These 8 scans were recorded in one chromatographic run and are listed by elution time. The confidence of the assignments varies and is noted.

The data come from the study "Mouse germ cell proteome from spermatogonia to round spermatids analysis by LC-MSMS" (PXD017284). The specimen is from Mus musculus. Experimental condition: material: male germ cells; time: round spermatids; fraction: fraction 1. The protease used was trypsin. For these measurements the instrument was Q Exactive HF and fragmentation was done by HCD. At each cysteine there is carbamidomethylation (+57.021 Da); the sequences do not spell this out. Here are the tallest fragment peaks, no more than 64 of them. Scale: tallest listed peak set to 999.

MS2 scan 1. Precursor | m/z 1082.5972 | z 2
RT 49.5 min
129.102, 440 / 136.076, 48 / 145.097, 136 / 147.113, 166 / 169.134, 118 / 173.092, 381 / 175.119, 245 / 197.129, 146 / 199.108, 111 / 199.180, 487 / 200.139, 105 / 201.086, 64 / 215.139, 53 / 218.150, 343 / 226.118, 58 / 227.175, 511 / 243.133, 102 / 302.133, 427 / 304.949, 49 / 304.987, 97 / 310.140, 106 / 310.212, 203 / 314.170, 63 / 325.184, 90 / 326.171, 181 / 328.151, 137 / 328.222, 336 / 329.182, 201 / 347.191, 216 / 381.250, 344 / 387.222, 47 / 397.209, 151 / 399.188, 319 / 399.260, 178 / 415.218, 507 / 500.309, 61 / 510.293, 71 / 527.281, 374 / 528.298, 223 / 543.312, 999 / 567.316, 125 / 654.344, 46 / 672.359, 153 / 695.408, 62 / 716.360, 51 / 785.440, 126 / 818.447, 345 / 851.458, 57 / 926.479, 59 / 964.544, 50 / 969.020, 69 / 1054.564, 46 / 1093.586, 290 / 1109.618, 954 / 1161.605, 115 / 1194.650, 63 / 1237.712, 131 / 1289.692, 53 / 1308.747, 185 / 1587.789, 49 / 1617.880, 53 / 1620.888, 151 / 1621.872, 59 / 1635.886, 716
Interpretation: LITAEPTEAKPQVLEPVEAK selected as M+1 (very strong)
Protein match: 4930432K09Rik protein (Prr27, Q3SYJ2)
Position in protein: 312-331
Fragment assignments:
129.102: y1-18
145.097: internal TA-28
147.113: y1
169.134: internal PV-28
173.092: internal TA
197.129: internal PV
199.108: internal PT
199.180: a2
200.139: y2-18
201.086: internal AE
215.139: internal IT
218.150: y2
226.118: internal PQ
227.175: b2
243.133: internal LE
302.133: internal TAE
310.140: internal EPT-18
310.212: b3-18
325.184: internal PQV
326.171: internal EPV
328.151: internal EPT
328.222: b3
329.182: y3-18
347.191: y3
381.250: b4-18
397.209: internal PVEA
399.188: internal TAEP
399.260: b4
415.218: internal ITAE
500.309: a5
510.293: b5-18
527.281: internal PTEAK
528.298: b5
543.312: y5
567.316: b11-18(2+)
654.344: y6-18
672.359: y6
785.440: y7
818.447: y15(2+)
926.479: b9
969.020: y18(2+)
1054.564: b10
1109.618: y10
1237.712: y11
1308.747: y12
1617.880: y15-18
1620.888: b15
1635.886: y15

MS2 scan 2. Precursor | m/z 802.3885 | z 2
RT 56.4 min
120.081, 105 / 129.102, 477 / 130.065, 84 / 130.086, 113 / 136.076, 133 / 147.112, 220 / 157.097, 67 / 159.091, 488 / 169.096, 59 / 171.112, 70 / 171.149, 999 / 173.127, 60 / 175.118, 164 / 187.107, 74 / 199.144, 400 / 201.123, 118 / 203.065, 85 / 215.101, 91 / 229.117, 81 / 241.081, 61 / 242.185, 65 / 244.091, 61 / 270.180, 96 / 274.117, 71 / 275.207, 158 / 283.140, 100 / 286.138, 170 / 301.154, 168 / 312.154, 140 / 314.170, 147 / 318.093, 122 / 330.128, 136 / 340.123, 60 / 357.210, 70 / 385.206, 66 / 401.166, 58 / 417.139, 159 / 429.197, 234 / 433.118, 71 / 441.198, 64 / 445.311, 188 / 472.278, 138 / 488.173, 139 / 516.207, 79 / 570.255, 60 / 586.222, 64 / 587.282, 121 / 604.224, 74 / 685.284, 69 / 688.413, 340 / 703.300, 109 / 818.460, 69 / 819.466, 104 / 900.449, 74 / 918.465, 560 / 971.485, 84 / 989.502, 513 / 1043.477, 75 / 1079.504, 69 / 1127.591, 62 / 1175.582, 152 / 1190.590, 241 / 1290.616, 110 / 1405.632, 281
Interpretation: VVDDWAN[+0.9840]DGWGLKK (strong)
Precursor error: -3.3 ppm
Protein match: Calnexin (Canx, P35564)
Position in protein: 447-460
Fragment assignments:
129.102: y1-18
130.086: y1-17
147.112: y1
159.091: imm. W
171.112: internal GL
171.149: a2
187.107: internal VD-28
199.144: b2
215.101: internal VD
242.185: internal LK
275.207: y2
314.170: b3
330.128: internal VDD
417.139: internal DDW
429.197: b4
445.311: y4
488.173: internal DDWA
516.207: internal VDDW
688.413: y6
900.449: y8-18
918.465: y8
971.485: y9-18
989.502: y9
1175.582: y10
1290.616: y11
1405.632: y12

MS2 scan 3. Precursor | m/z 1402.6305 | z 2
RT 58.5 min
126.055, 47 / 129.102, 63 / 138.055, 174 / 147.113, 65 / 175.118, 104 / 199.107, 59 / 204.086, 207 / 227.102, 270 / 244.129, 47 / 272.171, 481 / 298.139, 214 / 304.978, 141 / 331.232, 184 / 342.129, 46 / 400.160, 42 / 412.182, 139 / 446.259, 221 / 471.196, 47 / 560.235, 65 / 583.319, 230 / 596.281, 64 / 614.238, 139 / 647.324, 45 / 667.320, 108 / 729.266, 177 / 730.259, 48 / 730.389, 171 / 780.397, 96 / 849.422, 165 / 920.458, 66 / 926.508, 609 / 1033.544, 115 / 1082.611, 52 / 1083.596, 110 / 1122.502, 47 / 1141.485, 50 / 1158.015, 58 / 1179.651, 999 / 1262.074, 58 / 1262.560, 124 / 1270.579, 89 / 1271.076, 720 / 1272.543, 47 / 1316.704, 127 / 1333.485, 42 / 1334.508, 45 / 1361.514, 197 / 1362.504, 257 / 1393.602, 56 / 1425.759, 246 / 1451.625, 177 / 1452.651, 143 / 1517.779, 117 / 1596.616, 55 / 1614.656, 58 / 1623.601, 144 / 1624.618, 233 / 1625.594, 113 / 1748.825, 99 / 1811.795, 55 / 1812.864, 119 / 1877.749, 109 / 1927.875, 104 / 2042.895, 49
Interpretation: FDPEANSDDACTYHPGVPVFHDALK selected as M+2 (moderate); alternatively FDPEAN[+0.9840]SDDACTYHPGVPVFHDALK selected as M+1 (very weak)
The extra dalton could be deamidation or an isotope peak.
Protein match: Cysteine and histidine-rich domain-containing protein 1 (Chordc1, Q9D1P4)
Position in protein: 14-38
Fragment assignments, taking the likeliest candidate:
129.102: y1-18
147.113: y1
298.139: internal PEA
331.232: y3
342.129: internal DPE
400.160: internal FHD
412.182: internal PEAN
446.259: y4
471.196: internal FHDA
560.235: b5
583.319: y5
596.281: internal PVFHD
614.238: internal PEANSD
667.320: internal PVFHDA
730.389: y6
926.508: y8
1179.651: y11
1262.074: y23-17(2+)
1270.579: y23(2+)
1271.076: y23(2+) 13C
1316.704: y12
1623.601: b14
1624.618: b14 13C

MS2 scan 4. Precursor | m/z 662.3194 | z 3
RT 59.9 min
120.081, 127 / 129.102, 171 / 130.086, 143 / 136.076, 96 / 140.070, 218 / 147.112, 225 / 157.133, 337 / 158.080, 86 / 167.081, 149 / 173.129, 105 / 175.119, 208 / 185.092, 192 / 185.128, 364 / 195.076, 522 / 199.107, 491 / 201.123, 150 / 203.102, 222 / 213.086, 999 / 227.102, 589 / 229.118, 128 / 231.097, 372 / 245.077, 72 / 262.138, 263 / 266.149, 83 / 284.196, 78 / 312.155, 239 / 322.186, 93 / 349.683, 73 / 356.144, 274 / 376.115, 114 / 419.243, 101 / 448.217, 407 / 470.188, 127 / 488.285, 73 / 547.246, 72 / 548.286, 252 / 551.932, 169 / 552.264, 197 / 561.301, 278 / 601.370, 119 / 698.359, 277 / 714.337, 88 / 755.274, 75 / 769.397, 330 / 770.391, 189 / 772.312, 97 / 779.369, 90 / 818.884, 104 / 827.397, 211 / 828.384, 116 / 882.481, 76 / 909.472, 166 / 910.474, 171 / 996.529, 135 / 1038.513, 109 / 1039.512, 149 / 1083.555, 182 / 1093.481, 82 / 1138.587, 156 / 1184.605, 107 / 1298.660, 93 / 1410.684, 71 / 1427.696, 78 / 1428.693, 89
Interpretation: ETVPEENTSNIAHLWDK selected as M+2 (very strong)
Protein match: Intermembrane lipid transfer protein VPS13A (Vps13a, Q5H8C4)
Position in protein: 1666-1682
Fragment assignments:
129.102: y1-18
130.086: y1-17
147.112: y1
157.133: internal IA-28
173.129: internal TV-28
185.128: internal IA
199.107: internal PE-28
201.123: internal TV
203.102: a2
213.086: b2-18
227.102: internal PE
231.097: b2
262.138: y2
312.155: b3-18
322.186: internal IAH
349.683: y5(2+)
356.144: internal PEE
448.217: y3
470.188: internal PEEN
551.932: y14(3+)
552.264: y14(3+) 13C
561.301: y4
698.359: y5
769.397: y6
818.884: y14-17(2+)
827.397: y14(2+)
882.481: y7
996.529: y8
1083.555: y9
1184.605: y10
1427.696: y12
1428.693: y12 13C

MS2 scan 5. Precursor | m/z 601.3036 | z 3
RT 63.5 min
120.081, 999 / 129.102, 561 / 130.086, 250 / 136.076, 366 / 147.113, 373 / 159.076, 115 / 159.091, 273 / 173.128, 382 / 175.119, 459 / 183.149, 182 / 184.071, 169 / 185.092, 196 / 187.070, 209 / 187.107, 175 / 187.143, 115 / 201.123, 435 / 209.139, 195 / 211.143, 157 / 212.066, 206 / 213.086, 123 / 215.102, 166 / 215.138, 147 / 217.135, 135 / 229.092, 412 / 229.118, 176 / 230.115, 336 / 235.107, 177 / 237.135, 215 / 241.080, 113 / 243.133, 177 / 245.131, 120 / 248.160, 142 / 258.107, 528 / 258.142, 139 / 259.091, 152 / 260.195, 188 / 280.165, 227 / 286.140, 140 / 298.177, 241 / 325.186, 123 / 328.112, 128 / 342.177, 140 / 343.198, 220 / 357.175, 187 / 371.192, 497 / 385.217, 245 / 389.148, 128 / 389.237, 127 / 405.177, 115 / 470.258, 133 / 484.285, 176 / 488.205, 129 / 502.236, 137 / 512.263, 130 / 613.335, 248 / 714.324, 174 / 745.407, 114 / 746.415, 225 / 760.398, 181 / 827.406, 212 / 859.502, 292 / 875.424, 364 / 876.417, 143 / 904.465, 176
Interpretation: LPSIVDSDVDFEVHTK selected as M+1 (very strong)
Protein match: Cilia- and flagella-associated protein 57 (Cfap57, Q9D180)
Position in protein: 1234-1249
Fragment assignments:
120.081: imm. F
129.102: y1-18
130.086: y1-17
147.113: y1
183.149: a2
211.143: b2
248.160: y2
280.165: b3-18
298.177: b3
385.217: y3
484.285: y4
613.335: y5
760.398: y6
827.406: b8
875.424: y7

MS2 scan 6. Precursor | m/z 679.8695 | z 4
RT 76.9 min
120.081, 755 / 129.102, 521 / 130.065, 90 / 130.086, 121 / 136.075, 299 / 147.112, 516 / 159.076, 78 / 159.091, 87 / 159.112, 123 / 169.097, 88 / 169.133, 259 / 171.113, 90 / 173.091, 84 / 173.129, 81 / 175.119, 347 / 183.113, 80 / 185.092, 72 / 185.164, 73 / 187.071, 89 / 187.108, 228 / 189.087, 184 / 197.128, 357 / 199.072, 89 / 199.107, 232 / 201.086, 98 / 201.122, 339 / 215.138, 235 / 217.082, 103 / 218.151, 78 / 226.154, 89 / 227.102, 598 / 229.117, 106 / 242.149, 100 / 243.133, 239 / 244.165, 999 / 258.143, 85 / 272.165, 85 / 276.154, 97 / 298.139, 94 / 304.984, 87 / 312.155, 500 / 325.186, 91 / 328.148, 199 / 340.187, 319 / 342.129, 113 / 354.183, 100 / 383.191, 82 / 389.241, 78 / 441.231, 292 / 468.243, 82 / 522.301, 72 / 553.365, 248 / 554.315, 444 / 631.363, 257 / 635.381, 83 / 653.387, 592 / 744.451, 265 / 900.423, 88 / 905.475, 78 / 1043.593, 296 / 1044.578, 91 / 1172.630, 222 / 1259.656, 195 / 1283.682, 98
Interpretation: TPELIVPVDPELQPSTSTEQPVIPK selected as M+2 (strong)
Protein match: Mediator of DNA damage checkpoint protein 1 (Mdc1, Q5PSV9)
Position in protein: 1056-1080
Fragment assignments:
129.102: y1-18
130.086: y1-17
147.112: y1
171.113: a2
199.107: b2
226.154: y2-18
244.165: y2
312.155: internal PVD
325.186: internal QPV
328.148: b3
340.187: internal PEL
342.129: internal DPE
441.231: b4
468.243: internal PELQ
553.365: y5
554.315: b5
635.381: b6-18
653.387: b6
1172.630: b11-18
1283.682: y12

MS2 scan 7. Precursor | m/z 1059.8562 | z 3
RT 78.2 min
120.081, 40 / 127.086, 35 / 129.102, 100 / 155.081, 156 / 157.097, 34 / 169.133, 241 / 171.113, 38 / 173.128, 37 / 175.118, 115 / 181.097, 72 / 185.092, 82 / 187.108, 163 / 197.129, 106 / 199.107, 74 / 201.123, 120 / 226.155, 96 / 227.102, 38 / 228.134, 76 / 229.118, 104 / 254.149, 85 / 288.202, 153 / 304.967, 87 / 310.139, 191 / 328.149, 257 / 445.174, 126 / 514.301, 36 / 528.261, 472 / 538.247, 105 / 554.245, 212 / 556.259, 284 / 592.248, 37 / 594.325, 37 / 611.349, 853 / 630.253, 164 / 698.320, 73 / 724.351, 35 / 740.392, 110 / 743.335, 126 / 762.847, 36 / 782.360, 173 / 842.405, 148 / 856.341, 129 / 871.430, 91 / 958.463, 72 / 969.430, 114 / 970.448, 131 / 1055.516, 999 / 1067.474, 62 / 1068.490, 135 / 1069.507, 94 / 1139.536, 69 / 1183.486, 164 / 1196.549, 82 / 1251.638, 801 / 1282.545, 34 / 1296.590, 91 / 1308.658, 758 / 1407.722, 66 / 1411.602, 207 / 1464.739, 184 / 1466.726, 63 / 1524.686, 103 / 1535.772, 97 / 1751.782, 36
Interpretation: VEPTEPEPGM[+15.9949]SGAEIVAGVGPVPSMEPPELR selected as M+3 (moderate); alternatively VEPTEPEP[+15.9949]GMSGAEIVAGVGPVPSMEPPELR selected as M+3 (very weak)
Localization is not certain.
Protein match: Bromodomain-containing protein 8 (Brd8, Q8R3B7)
Position in protein: 583-613
Fragment assignments, taking the likeliest candidate:
127.086: internal PG-28
129.102: internal GV-28
155.081: internal PG
157.097: internal GV
169.133: internal PV-28
171.113: internal VA
175.118: y1
181.097: internal PT-18
185.092: internal PS
197.129: internal PV
199.107: internal PT
201.123: a2
227.102: internal EP
228.134: internal VAG
229.118: b2
254.149: internal VGP
288.202: y2
310.139: internal EPT-18
328.149: internal EPT
445.174: internal PSME
514.301: y4
528.261: y9(2+)
538.247: b5-18
554.245: internal PTEPE
556.259: b5
594.325: y5-17
611.349: y5
740.392: y6
782.360: b7
871.430: y7
958.463: y8
1055.516: y9
1251.638: y11
1308.658: y12
1407.722: y13
1464.739: y14
1535.772: y15

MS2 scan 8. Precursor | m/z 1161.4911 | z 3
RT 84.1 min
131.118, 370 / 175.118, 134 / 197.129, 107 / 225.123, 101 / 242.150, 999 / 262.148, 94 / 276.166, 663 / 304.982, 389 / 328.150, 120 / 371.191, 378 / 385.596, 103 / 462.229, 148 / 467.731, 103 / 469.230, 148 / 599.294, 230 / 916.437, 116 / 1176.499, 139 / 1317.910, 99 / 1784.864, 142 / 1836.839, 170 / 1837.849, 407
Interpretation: LQIDPVM[+15.9949]VETMEMSQDYYDMESMVHADTR selected as M+2 (very weak); alternatively LQIDPVMVETMEM[+15.9949]SQDYYDMESMVHADTR selected as M+2 (very weak); alternatively LQIDPVMVETM[+15.9949]EMSQDYYDMESMVHADTR selected as M+2 (very weak); alternatively LQIDPVM[+15.9949]VETMEMSQ[+0.9840]DYYDMESMVHADTR selected as M+1 (very weak)
Protein match: Zinc finger CCCH domain-containing protein 14 (Zc3h14, Q8BJ05)
Position in protein: 437-465
Fragment assignments, taking the likeliest candidate:
175.118: y1
197.129: internal PV
225.123: b2-17
242.150: b2
276.166: y2
462.229: y4
599.294: y5
916.437: y8
1176.499: y10